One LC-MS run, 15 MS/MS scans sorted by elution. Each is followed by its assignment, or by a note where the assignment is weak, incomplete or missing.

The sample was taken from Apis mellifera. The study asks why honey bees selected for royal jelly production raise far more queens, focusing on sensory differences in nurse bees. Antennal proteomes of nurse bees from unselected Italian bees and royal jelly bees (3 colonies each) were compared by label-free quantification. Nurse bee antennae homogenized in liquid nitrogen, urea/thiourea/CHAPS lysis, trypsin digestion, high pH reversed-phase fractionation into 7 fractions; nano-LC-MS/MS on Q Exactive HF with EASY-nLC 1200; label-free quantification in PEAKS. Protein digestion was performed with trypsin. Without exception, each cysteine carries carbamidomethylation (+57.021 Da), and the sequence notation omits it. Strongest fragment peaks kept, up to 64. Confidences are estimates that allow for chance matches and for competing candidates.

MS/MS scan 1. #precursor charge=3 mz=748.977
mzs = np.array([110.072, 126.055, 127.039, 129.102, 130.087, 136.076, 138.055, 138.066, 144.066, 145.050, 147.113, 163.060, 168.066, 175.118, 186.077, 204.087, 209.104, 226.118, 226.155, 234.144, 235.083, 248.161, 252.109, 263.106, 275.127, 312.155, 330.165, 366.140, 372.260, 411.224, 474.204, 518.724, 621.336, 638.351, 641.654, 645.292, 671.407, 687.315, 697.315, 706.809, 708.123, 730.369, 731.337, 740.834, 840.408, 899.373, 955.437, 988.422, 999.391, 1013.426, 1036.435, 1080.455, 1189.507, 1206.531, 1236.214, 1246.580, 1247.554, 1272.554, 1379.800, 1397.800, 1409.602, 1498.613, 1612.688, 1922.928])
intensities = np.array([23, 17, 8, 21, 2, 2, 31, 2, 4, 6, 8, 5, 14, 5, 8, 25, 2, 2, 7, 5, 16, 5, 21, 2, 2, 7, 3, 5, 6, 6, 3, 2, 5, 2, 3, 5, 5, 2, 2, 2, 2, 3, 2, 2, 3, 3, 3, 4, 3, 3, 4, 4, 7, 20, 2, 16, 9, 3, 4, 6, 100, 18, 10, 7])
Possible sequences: {"HNDSDNIYTK with an N-glycan of about 1038 Da, composition not settled": "90%"}
Precursor neutral mass: 2243.909 Da
Peak annotations:
147.113: y1+ +K
248.161: y2+ +T
411.224: y3+ +Y
638.351: y5+ +NI
840.408: y7+ +SD
955.437: y8+ +D
252.109: b2+ +HN
129.102: y1-H2O+
130.087: y1-NH3+
235.083: b2-NH3+
138.055: HexNAc fragment
144.066: HexNAc fragment
168.066: HexNAc-2H2O
186.077: HexNAc-H2O
204.087: HexNAc
366.140: HexHexNAc
1206.531: Y0+
1612.688: Y2+
110.072: imm H
136.076: imm Y

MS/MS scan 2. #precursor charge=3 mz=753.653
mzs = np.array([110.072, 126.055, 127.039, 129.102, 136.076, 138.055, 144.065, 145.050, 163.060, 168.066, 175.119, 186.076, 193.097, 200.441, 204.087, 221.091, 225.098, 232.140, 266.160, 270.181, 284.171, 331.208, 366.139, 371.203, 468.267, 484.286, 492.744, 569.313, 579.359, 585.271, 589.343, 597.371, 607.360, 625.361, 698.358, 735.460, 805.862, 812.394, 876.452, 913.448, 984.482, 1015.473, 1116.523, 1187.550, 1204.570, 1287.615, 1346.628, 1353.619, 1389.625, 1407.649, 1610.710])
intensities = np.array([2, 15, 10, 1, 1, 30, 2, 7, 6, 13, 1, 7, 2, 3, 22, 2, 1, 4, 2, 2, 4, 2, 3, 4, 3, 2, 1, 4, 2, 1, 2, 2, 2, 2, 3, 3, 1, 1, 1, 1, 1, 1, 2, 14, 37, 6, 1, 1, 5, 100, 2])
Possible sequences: {"GYATN[+1054.3700]ETHVGR": "90%"}
Calculated mass: 2257.9333 Da
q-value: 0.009
Precursor neutral mass: 2257.937 Da
Residues the ladder does not order: G1-Y2
Peak annotations:
175.119: y1+ +R
232.140: y2+ +G
331.208: y3+ +V
468.267: y4+ +H
569.313: y5+ +T
698.358: y6+ +E
812.394: y7+ +N
913.448: y8+ +T
984.482: y9+ +A
492.744: y9++
221.091: b2+ +GY
193.097: a2+
138.055: HexNAc fragment
144.065: HexNAc fragment
168.066: HexNAc-2H2O
186.076: HexNAc-H2O
204.087: HexNAc
366.139: HexHexNAc
805.862: Y2++
1204.570: Y0+
1407.649: Y1+
1610.710: Y2+
110.072: imm H
136.076: imm Y

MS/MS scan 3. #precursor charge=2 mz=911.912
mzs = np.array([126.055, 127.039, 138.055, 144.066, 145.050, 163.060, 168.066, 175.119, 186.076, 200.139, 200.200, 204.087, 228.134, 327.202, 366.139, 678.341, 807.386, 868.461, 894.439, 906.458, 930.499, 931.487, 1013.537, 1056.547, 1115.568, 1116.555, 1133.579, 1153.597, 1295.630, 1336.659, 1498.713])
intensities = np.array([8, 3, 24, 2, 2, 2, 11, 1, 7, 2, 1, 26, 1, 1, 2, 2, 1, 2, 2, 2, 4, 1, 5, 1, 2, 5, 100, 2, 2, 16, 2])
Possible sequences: {"NLVEN[+892.3172]VSR": "90%"}
Calculated mass: 1821.8103 Da
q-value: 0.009
Precursor neutral mass: 1821.809 Da
Residues the ladder does not order: N1-L2, E4-S7
Peak annotations:
175.119: y1+ +R
228.134: b2+ +NL
327.202: b3+ +V
200.139: a2+
138.055: HexNAc fragment
144.066: HexNAc fragment
168.066: HexNAc-2H2O
186.076: HexNAc-H2O
204.087: HexNAc
366.139: HexHexNAc
930.499: Y0+
1133.579: Y1+
1336.659: Y2+
1498.713: Y3+

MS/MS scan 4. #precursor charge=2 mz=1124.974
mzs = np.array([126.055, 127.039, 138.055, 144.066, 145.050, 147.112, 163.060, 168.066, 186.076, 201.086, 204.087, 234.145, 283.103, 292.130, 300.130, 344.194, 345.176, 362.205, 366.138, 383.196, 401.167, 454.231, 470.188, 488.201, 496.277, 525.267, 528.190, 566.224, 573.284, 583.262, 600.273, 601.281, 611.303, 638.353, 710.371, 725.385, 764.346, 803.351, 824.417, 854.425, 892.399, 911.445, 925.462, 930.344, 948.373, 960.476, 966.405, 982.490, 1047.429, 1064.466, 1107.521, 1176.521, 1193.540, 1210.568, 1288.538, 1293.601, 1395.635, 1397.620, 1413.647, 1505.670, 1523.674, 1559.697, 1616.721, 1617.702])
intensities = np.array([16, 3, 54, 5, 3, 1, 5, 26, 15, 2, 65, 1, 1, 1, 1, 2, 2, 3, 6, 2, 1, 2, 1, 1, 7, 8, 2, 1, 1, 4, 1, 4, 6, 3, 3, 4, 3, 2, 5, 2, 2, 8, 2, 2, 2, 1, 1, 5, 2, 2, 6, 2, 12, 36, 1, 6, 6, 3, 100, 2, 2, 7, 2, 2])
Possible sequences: {"NN[+1038.3751]ASNVDSYVK": "90%"}
Calculated mass: 2247.9377 Da
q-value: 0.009
Precursor neutral mass: 2247.933 Da
Residues the ladder does not order: S8-V10
Peak annotations:
147.112: y1+ +K
496.277: y4+ +SYV
611.303: y5+ +D
710.371: y6+ +V
824.417: y7+ +N
911.445: y8+ +S
982.490: y9+ +A
300.130: b3+ +NNA
600.273: b6+ +SNV
1064.466: b10+
283.103: b3-NH3+
948.373: b9-NH3+
1047.429: b10-NH3+
138.055: HexNAc fragment
144.066: HexNAc fragment
168.066: HexNAc-2H2O
186.076: HexNAc-H2O
204.087: HexNAc
366.138: HexHexNAc
528.190: Hex2HexNAc
1210.568: Y0+
1413.647: Y1+
1559.697: Y1+Fuc+
1616.721: Y2+

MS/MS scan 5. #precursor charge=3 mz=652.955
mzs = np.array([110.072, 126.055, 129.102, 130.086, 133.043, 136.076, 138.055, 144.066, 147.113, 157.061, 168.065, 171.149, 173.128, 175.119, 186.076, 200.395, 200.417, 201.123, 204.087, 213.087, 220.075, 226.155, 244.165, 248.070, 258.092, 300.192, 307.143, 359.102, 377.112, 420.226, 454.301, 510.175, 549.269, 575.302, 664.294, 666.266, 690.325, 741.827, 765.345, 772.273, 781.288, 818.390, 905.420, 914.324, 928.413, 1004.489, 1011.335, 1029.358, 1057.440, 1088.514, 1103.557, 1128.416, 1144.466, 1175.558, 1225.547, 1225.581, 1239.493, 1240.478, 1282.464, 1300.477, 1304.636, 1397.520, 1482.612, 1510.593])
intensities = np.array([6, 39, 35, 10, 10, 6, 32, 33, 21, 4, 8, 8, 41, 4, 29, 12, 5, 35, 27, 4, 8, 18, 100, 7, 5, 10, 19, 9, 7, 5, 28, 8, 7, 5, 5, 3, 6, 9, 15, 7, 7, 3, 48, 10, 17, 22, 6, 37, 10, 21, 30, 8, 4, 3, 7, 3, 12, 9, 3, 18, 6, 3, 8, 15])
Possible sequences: no confident match
Precursor neutral mass: 1955.843 Da

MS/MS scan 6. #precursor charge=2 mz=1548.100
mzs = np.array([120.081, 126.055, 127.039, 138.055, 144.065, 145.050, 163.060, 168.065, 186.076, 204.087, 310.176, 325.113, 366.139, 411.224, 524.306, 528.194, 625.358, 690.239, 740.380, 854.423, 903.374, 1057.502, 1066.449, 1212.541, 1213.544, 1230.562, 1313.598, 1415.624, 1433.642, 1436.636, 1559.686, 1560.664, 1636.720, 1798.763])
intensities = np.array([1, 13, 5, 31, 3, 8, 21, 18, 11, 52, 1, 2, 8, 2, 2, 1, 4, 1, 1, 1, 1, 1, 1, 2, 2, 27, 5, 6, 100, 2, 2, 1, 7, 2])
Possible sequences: {"FNDN[+1864.6342]DTLTYK": "90%"}
Calculated mass: 3094.1906 Da
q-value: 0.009
Precursor neutral mass: 3094.185 Da
Residues the ladder does not order: F1-D3, Y9-K10
Peak annotations:
310.176: y2+ +YK
411.224: y3+ +T
524.306: y4+ +L
625.358: y5+ +T
740.380: y6+ +D
854.423: y7+ +N
690.239: b6-NH3+
903.374: b8-H2O+
1066.449: b9-H2O+
138.055: HexNAc fragment
144.065: HexNAc fragment
168.065: HexNAc-2H2O
186.076: HexNAc-H2O
204.087: HexNAc
366.139: HexHexNAc
528.194: Hex2HexNAc
1230.562: Y0+
1433.642: Y1+
1636.720: Y2+
1798.763: Y3+
120.081: imm F

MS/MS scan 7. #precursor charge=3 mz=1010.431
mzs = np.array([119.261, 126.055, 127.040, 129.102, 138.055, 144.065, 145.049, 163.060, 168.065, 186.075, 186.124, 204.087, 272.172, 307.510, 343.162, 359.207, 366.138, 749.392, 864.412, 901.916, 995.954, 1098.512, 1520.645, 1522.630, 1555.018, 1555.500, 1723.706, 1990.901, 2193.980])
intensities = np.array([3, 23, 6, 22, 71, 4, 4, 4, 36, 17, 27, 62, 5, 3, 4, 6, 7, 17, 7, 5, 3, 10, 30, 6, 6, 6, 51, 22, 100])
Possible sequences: {"GDIGKPNNTDDDYNISPR with an N-glycan of about 1038 Da, composition not settled": "90%"}
Precursor neutral mass: 3028.271 Da
Peak annotations:
272.172: y2+ +PR
359.207: y3+ +S
749.392: y6+ +YNI
864.412: y7+ +D
1520.645: y13+
343.162: b4+
138.055: HexNAc fragment
144.065: HexNAc fragment
168.065: HexNAc-2H2O
186.075: HexNAc-H2O
204.087: HexNAc
366.138: HexHexNAc
995.954: Y0++
1990.901: Y0+
2193.980: Y1+
186.124: int(GK)

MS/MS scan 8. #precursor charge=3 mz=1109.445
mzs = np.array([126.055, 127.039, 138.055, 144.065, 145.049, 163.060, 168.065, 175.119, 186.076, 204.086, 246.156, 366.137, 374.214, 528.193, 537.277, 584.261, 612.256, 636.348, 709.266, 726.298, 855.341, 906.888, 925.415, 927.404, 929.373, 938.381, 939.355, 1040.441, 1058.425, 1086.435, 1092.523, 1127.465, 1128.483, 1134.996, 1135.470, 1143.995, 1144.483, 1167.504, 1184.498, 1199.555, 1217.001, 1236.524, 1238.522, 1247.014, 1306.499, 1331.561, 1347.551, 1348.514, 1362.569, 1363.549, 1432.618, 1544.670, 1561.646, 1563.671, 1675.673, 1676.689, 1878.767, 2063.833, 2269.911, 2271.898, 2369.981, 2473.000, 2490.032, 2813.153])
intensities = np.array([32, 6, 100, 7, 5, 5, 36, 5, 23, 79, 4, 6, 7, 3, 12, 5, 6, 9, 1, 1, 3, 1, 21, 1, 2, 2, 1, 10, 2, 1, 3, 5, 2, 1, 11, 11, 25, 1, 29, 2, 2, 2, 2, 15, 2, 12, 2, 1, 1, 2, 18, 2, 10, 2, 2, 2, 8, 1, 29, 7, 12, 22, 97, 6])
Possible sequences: {"VCTNHNETFGSDCEVYQAR carrying about 1038 Da of N-glycan of unsettled composition, taking the precursor as the M+1 isotope peak": "90%"}
Precursor neutral mass: 3325.313 Da
Peak annotations:
175.119: y1+ +R
246.156: y2+ +A
374.214: y3+ +Q
537.277: y4+ +Y
636.348: y5+ +V
925.415: y7+ +CE
1040.441: y8+ +D
1127.465: y9+ +S
1184.498: y10+ +G
1331.561: y11+ +F
1432.618: y12+ +T
1561.646: y13+ +E
1675.673: y14+ +N
906.888: y15++ +H
612.256: b5+
726.298: b6+ +N
855.341: b7+ +E
709.266: b6-NH3+
938.381: b8-H2O+
939.355: b8-NH3+
1086.435: b9-NH3+
584.261: a5+
138.055: HexNAc fragment
144.065: HexNAc fragment
168.065: HexNAc-2H2O
186.076: HexNAc-H2O
204.086: HexNAc
366.137: HexHexNAc
528.193: Hex2HexNAc
1143.995: Y0++
2490.032: Y1+
1676.689: y14+ isotope

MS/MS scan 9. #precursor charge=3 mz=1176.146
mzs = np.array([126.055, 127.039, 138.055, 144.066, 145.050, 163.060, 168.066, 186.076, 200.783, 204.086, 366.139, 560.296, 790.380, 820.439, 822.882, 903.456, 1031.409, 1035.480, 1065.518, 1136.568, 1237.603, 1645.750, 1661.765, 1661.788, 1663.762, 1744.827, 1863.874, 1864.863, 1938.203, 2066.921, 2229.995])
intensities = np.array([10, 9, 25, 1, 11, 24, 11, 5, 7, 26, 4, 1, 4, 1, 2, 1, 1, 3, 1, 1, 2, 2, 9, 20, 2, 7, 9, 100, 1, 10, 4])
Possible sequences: {"FN[+1864.6342]YTAMNLFCRPK": "90%"}
Calculated mass: 3525.4196 Da
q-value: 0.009
Precursor neutral mass: 3525.416 Da
Residues the ladder does not order: F1-Y3, M6-N7, L8-F9, C10-K13
Peak annotations:
560.296: y4+
820.439: y6+ +LF
1065.518: y8+ +MN
1136.568: y9+ +A
1237.603: y10+ +T
138.055: HexNAc fragment
144.066: HexNAc fragment
168.066: HexNAc-2H2O
186.076: HexNAc-H2O
204.086: HexNAc
366.139: HexHexNAc
1661.788: Y0+
1864.863: Y1+
2229.995: Y3+

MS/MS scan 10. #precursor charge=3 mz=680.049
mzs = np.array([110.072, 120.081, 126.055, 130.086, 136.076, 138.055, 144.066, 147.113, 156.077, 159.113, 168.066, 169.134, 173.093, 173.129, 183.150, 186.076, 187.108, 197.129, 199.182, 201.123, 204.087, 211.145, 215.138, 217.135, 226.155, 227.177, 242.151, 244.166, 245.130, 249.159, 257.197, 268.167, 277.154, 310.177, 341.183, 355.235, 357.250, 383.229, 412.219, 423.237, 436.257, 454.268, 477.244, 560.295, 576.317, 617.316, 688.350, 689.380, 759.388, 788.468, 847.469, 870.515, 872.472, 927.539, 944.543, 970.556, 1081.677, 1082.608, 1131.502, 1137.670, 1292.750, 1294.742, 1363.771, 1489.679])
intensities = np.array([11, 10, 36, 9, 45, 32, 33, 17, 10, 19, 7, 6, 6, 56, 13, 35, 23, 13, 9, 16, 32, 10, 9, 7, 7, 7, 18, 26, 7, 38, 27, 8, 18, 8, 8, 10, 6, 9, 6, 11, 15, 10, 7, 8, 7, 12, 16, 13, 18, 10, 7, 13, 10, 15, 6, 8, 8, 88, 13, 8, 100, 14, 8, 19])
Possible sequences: not identified
Precursor neutral mass: 2037.125 Da

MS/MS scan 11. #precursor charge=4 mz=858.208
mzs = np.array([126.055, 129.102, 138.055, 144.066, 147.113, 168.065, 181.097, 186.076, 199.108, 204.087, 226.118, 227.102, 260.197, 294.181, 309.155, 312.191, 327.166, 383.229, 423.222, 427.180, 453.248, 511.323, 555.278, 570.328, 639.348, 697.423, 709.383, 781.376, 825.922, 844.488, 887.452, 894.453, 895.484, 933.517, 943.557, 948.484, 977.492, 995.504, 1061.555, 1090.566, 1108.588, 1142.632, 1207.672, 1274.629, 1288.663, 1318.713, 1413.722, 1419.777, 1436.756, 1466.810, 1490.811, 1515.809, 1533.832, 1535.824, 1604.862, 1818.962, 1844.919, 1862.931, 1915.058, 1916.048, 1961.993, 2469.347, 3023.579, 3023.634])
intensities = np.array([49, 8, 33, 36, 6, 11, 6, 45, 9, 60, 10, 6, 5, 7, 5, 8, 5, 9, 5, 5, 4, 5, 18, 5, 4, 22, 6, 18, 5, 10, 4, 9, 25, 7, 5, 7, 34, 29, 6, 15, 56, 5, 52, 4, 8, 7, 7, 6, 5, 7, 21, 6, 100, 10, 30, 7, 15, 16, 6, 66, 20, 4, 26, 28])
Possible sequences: {"KPEEAPEITLPTIAPTQPSKPEVYFIK + O-linked sugar of composition HexNAc2 (+406.159 Da) (site open)": "90%"}
Precursor neutral mass: 3428.803 Da
Peak annotations:
147.113: y1+ +K
260.197: y2+ +I
570.328: y4+ +YF
895.484: y7+ +PEV
1207.672: y10+ +PSK
1533.832: y13+ +PTQ
1604.862: y14+ +A
1916.048: y17+ +PTI
639.348: y17+++
2469.347: y22+
555.278: b5+
781.376: b7+ +PE
894.453: b8+ +I
995.504: b9+ +T
1108.588: b10+ +L
1419.777: b13+ +PTI
1490.811: b14+ +A
129.102: y1-H2O+
1318.713: y11-NH3+
1515.809: y13-H2O+
977.492: b9-H2O+
1090.566: b10-H2O+
1288.663: b12-H2O+
138.055: HexNAc fragment
144.066: HexNAc fragment
168.065: HexNAc-2H2O
186.076: HexNAc-H2O
204.087: HexNAc
3023.634: Y0+
181.097: int(PT-H2O)
199.108: int(PT)
226.118: int(QP)
227.102: int(PE)
294.181: int(TLP-H2O)
309.155: int(PTQ-H2O)
312.191: int(TLP)
327.166: int(PTQ)
383.229: int(PTIA)
427.180: int(PEEA)

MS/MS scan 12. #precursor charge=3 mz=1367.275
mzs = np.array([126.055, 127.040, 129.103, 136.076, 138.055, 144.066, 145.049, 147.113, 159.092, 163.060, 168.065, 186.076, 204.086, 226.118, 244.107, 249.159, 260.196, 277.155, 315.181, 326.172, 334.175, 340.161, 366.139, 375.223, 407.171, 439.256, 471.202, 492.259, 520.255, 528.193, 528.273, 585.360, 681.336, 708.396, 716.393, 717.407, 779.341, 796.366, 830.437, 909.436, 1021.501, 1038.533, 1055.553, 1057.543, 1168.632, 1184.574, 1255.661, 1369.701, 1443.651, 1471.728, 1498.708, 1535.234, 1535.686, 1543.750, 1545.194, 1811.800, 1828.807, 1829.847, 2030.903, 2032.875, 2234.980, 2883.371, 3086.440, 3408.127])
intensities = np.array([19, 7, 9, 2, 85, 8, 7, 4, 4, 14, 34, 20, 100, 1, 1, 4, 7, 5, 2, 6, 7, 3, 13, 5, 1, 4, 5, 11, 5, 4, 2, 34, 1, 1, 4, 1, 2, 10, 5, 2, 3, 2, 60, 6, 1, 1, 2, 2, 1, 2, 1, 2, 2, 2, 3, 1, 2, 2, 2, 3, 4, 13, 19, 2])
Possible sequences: {"IYGWKPEFYN[+1216.4229]DTNSLPQNMPIDLK": "90%"}
Calculated mass: 4098.8178 Da
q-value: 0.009
Precursor neutral mass: 4098.803 Da
Residues the ladder does not order: I1-Y2, K5-F8, N10-T12, P16-Q17, P20-I21
Peak annotations:
147.113: y1+ +K
260.196: y2+ +L
375.223: y3+ +D
585.360: y5+ +PI
716.393: y6+ +M
830.437: y7+ +N
1055.553: y9+ +PQ
528.273: y9++
1168.632: y10+ +L
1255.661: y11+ +S
1369.701: y12+ +N
277.155: b2+ +IY
334.175: b3+ +G
520.255: b4+ +W
1021.501: b8+
1184.574: b9+ +Y
129.103: y1-H2O+
1038.533: y9-NH3+
1811.800: b15-NH3+
249.159: a2+
492.259: a4+
138.055: HexNAc fragment
144.066: HexNAc fragment
168.065: HexNAc-2H2O
186.076: HexNAc-H2O
204.086: HexNAc
366.139: HexHexNAc
528.193: Hex2HexNAc
1543.750: Y1++
2883.371: Y0+
3086.440: Y1+
226.118: int(PQ)
244.107: int(GW)
315.181: int(WK)
326.172: int(PID)
340.161: int(PQN)
407.171: int(YGW)
439.256: int(PIDL)
471.202: int(PQNM)
681.336: int(PQNMPI)
136.076: imm Y
159.092: imm W

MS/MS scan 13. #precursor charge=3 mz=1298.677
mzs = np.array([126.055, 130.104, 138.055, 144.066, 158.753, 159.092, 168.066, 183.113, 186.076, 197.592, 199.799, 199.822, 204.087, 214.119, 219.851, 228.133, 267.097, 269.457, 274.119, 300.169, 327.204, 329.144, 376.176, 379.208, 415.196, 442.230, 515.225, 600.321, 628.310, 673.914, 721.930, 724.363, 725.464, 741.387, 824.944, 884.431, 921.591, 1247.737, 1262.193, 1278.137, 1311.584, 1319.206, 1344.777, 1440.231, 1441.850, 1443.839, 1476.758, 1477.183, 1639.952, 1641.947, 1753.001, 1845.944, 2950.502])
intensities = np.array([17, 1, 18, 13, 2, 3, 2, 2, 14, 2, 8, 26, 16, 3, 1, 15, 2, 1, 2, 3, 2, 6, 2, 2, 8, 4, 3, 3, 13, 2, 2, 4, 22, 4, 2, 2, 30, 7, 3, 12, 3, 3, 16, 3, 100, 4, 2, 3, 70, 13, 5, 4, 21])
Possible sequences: no peptide assigned
Precursor neutral mass: 3893.009 Da

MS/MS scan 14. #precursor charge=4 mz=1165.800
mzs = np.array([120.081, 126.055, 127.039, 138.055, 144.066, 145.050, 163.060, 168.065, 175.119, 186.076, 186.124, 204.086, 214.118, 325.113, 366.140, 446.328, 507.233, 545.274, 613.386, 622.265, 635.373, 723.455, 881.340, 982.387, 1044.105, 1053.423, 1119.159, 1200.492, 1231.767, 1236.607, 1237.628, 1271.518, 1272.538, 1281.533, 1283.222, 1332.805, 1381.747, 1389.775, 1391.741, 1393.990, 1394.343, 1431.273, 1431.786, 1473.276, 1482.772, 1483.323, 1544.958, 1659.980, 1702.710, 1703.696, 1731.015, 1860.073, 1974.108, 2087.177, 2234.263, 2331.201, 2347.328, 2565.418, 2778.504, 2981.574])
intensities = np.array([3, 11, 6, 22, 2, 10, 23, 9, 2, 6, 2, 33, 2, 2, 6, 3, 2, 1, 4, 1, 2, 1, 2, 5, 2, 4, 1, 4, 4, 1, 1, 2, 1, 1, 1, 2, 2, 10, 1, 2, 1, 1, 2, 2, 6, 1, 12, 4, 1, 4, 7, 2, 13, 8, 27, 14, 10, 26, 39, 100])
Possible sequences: {"NVSMIFINEADVLTPGRPILPNIVR with an N-glycan of about 1882 Da, composition not settled": "90%"}
Precursor neutral mass: 4659.171 Da
Peak annotations:
175.119: y1+ +R
1231.767: y11+
1332.805: y12+ +T
723.455: y13++ +L
1544.958: y14+ +V
1659.980: y15+ +D
1731.015: y16+ +A
1860.073: y17+ +E
1974.108: y18+ +N
2087.177: y19+ +I
1044.105: y19++
2234.263: y20+ +F
2347.328: y21+ +I
2565.418: y23+ +SM
1283.222: y23++
214.118: b2+ +NV
545.274: b5+ +SMI
186.124: a2+
138.055: HexNAc fragment
144.066: HexNAc fragment
168.065: HexNAc-2H2O
186.076: HexNAc-H2O
204.086: HexNAc
366.140: HexHexNAc
1389.775: Y0++
2778.504: Y0+
2981.574: Y1+
120.081: imm F

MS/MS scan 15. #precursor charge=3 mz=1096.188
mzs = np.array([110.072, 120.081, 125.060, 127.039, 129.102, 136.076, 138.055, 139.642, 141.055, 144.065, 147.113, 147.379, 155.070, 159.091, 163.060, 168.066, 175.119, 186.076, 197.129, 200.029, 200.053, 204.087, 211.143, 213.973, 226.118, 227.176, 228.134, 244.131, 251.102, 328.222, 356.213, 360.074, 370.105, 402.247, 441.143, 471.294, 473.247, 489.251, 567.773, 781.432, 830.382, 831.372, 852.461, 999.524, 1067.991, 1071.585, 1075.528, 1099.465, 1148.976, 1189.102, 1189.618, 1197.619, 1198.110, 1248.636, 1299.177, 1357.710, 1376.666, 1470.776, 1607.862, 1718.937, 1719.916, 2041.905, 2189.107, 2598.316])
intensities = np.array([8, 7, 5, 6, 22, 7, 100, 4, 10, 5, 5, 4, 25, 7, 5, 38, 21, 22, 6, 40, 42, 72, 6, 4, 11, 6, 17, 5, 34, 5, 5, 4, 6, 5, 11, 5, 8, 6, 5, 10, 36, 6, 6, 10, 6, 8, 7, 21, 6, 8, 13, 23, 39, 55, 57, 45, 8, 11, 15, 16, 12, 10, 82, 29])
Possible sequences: {"LNACNLTHISSIAFAHLENLR and an N-glycan of composition HexNAc2Hex3 (+892.317 Da), position not fixed by the fragments": "90%"}
Precursor neutral mass: 3285.542 Da
Peak annotations:
175.119: y1+ +R
402.247: y3+ +NL
781.432: y6+ +HLE
852.461: y7+ +A
999.524: y8+ +F
1357.710: y12+
1607.862: y14+ +HI
228.134: b2+ +LN
1075.528: y19-NH3++
138.055: HexNAc fragment
144.065: HexNAc fragment
168.066: HexNAc-2H2O
186.076: HexNAc-H2O
204.087: HexNAc
1197.619: Y0++
1299.177: Y1++
110.072: imm H
120.081: imm F